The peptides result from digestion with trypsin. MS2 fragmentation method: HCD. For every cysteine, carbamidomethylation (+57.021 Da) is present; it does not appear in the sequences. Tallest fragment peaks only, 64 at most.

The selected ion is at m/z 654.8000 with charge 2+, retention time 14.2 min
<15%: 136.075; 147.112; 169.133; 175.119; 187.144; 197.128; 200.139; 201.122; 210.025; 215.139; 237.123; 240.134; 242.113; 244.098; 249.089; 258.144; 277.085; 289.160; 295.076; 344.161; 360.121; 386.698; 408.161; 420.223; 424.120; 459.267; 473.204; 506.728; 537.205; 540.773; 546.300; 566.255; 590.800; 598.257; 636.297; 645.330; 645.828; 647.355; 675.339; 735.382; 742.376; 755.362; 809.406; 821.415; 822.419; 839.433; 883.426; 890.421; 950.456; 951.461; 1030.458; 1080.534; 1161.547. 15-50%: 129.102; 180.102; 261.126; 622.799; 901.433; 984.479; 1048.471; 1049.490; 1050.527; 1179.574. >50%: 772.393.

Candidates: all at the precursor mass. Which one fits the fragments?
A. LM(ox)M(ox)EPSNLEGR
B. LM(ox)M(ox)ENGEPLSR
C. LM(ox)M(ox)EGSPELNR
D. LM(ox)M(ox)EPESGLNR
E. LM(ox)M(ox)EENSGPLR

Option D. b and y ions that find a matching peak: 10 for A, 9 for B, 10 for C, 13 for D and 9 for E.

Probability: 99%
Annotation: 772.393: y7+ | 1048.471: y9+ | 261.126: b2+ | 984.479: y9-CH4SO+ | 901.433: y8+ | 622.799: parent-CH4SO++ | 598.257: y10++ | 546.300: y5+ | 240.134: SGL-H2O internal | 175.119: y1+ | 197.128: b2-CH4SO+ | 408.161: b3+ | 537.205: b4+ | 473.204: b4-CH4SO+ | 459.267: y4+ | 289.160: y2+ | 344.161: b3-CH4SO+ | 424.120: M(ox)M(ox)E internal | 755.362: y7-NH3+ | 675.339: y6+ | 1030.458: y9-H2O+ | 386.698: y7++ | 258.144: SGL internal | 566.255: y10-CH4SO++ | 883.426: y8-H2O+